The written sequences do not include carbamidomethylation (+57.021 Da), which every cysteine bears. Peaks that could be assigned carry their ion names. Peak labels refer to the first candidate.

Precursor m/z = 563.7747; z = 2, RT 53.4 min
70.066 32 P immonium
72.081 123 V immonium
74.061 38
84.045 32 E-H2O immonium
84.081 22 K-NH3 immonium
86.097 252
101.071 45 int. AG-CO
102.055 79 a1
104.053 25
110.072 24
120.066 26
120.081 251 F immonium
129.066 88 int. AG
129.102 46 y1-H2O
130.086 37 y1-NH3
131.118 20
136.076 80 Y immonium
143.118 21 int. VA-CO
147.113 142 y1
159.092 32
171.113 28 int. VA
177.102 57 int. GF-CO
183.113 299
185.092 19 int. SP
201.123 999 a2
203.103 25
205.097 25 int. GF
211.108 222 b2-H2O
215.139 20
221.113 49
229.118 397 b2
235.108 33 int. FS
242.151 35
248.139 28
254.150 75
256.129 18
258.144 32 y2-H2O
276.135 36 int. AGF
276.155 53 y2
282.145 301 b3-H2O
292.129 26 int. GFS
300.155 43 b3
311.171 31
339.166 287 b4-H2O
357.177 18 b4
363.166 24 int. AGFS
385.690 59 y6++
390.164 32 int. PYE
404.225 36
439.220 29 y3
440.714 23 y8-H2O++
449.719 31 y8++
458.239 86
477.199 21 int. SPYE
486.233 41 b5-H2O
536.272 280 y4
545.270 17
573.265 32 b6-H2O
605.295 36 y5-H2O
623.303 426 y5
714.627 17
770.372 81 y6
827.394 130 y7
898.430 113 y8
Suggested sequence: EVAGFSPYEK (almost certain)
PTMs: none
Elemental formula: C52H75N11O17
Theoretical neutral mass: 1125.5342 Da
Precursor mass error: +0.5 ppm
Explained intensity: 81%
Bonds covered: 8 of 9
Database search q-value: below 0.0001
Taxon: Cryptococcus neoformans

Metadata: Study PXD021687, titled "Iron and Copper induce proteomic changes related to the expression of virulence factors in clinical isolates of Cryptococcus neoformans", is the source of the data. This one is from Cryptococcus neoformans VNI. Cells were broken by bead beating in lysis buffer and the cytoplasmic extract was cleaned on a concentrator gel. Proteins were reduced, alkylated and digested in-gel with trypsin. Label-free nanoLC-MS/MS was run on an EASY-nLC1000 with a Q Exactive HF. Recorded for this sample: strain: clinical isolate 2807 (VNI); material: cytoplasmic protein extract of yeast cells; medium: minimal medium. The protein sample was treated with trypsin for digestion. The mass spectrometer used for acquisition was Q Exactive HF.